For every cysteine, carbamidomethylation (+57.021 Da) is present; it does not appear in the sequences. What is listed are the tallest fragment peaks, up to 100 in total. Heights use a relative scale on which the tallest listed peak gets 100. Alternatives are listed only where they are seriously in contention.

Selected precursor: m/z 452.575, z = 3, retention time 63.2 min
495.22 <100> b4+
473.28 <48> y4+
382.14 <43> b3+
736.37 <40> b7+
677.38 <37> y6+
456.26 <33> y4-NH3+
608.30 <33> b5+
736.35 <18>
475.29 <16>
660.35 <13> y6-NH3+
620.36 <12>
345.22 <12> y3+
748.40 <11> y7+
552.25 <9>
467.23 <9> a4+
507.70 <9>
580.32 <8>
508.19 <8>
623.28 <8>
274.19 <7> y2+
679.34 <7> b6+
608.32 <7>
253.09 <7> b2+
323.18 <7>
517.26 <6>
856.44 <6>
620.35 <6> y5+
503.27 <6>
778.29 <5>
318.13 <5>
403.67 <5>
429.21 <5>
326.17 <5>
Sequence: DHELLAGFQAVR
Estimated probability: 99%
Modifications: none
Theoretical neutral mass: 1354.6993 Da
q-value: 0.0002

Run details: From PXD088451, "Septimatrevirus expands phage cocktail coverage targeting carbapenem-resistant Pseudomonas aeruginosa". The digest was prepared with trypsin. MS instrument: timsTOF HT.